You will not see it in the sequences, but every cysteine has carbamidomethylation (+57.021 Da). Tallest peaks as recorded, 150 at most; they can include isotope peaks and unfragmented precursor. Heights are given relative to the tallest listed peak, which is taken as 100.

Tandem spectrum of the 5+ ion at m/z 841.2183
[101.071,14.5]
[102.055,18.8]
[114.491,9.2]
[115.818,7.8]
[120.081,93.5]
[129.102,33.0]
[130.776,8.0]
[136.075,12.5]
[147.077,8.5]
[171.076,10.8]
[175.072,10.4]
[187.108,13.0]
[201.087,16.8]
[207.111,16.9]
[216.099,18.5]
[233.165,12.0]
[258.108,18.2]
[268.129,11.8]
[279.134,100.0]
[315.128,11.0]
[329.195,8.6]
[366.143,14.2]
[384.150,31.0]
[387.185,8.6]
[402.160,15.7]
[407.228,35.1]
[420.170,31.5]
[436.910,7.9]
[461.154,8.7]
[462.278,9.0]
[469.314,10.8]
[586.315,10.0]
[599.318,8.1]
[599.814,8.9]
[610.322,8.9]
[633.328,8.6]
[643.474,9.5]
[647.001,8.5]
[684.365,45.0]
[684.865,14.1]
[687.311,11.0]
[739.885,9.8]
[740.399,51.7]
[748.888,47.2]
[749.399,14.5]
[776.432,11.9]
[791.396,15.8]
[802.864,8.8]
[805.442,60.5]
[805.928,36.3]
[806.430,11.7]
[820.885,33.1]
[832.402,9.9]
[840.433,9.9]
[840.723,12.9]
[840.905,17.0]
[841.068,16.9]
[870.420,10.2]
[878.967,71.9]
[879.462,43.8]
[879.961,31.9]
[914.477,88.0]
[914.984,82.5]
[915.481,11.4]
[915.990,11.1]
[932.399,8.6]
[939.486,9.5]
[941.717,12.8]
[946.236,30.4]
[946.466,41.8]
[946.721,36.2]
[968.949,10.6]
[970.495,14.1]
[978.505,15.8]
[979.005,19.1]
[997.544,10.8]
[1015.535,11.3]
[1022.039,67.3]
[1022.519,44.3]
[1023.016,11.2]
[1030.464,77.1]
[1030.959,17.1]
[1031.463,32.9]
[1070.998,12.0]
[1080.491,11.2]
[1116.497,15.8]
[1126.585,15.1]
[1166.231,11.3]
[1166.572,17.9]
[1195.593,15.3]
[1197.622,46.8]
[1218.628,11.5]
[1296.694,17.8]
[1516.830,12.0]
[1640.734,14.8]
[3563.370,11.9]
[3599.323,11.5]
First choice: SSTGSPTSPLNAEKLESEEDVSQAFLEAVAEEKPHVKPY isolated at M+1 - 0.90
Chemical formula: C183H286N46O67; Calculated mass: 4200.0386 Da; Explained intensity: 66%; Protein match: Myosin light chain kinase, smooth muscle (MYLK, Q15746); Protein positions: 1772-1810; Stretches of unproven order: T3-S5, P6-S8, P9-D20, E32-K33, P34-V36, P38-Y39
Peak identities:
imm. Q	101.071
imm. E	102.055
imm. F	120.081
imm. Y	136.075
a2	147.077
b2	175.072
internal VS	187.108
internal AE	201.087
internal SQ	216.099
b3-H2O	258.108
y2	279.134
b4-H2O	315.128
internal EEK	387.185
b5-H2O	402.160
y3	407.228
b5	420.170
internal SEED	461.154
internal KPHV	462.278
y15³⁺	586.315
y10²⁺	599.318
y10²⁺ isotope	599.814
internal PTSPLN	610.322
y12²⁺	684.365
y12²⁺ isotope	684.865
y13-H2O²⁺	739.885
y6	740.399
y13²⁺	748.888
b16-H2O²⁺	791.396
y14²⁺	805.442
y15²⁺	878.967
y15²⁺ isotope	879.462
y15²⁺ 2nd isotope	879.961
y16²⁺	914.477
y16²⁺ isotope	914.984
y16²⁺ 2nd isotope	915.481
y16²⁺ 3rd isotope	915.990
y17²⁺	978.505
y17²⁺ isotope	979.005
y8	997.544
y18²⁺	1022.039
b20²⁺	1030.464
b20²⁺ isotope	1030.959
b20²⁺ 2nd isotope	1031.463
b21-H2O²⁺	1070.998
y9	1126.585
y31³⁺	1166.231
y31³⁺ isotope	1166.572
y10	1197.622
y11	1296.694

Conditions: Species sampled: Homo sapiens. Conditions of this sample: fraction: 03. Fragmentation method: HCD.